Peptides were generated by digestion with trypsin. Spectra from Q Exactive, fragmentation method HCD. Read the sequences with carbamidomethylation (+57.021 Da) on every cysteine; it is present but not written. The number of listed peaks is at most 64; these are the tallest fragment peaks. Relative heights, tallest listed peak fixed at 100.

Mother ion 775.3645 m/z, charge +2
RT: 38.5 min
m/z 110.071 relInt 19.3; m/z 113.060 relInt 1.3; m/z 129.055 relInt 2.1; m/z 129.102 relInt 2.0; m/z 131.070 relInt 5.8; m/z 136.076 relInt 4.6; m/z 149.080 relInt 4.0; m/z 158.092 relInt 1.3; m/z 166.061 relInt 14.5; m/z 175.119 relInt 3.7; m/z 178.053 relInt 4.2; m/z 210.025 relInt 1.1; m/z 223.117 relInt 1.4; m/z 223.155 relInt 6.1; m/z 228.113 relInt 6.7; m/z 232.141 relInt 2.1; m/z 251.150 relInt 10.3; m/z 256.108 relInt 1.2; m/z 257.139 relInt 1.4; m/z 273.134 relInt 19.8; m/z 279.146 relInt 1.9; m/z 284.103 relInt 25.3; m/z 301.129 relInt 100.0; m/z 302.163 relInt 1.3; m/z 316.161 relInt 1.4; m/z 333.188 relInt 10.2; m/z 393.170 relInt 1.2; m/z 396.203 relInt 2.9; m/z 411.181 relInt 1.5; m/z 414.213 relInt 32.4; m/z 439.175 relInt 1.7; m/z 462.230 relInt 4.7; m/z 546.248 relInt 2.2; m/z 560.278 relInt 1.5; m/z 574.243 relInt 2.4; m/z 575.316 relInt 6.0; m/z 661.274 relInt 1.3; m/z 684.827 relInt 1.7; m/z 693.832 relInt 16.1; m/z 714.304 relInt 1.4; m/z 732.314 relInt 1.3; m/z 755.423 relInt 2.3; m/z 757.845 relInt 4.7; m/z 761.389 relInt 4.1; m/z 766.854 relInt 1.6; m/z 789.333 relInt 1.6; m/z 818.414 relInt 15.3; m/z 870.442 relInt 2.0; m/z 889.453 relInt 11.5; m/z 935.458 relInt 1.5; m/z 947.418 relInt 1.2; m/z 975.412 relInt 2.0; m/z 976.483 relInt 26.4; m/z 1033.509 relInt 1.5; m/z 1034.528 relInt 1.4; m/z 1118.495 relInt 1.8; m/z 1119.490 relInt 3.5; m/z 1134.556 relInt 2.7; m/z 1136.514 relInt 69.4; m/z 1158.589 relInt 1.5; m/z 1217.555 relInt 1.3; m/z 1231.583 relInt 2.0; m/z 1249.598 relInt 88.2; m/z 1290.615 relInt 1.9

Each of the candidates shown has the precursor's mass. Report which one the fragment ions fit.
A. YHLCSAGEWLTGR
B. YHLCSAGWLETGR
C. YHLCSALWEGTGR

The answer is B.

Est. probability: 99%
Fragment assignments: 175.119 is y(1) +R | 232.141 is y(2) +G | 333.188 is y(3) +T | 462.230 is y(4) +E | 575.316 is y(5) +L | 761.389 is y(6) +W | 818.414 is y(7) +G | 889.453 is y(8) +A | 976.483 is y(9) +S | 1136.514 is y(10) +C | 1249.598 is y(11) +L | 693.832 is y(12)++ +H | 301.129 is b(2) +YH | 414.213 is b(3) +L | 574.243 is b(4) +C | 661.274 is b(5) +S | 732.314 is b(6) +A | 789.333 is b(7) +G | 975.412 is b(8) +W | 158.092 is y(1)-NH3 | 316.161 is y(3)-NH3 | 1118.495 is y(10)-H2O | 1119.490 is y(10)-NH3 | 1231.583 is y(11)-H2O | 684.827 is y(12)-H2O++ | 396.203 is b(3)-H2O | 714.304 is b(6)-H2O | 273.134 is a(2) | 546.248 is a(4) | 947.418 is a(8) | 766.854 is p-NH3++ | 223.155 is int HL-CO | 251.150 is int HL | 411.181 is int HLC | 110.071 is Imm-H | 136.076 is Imm-Y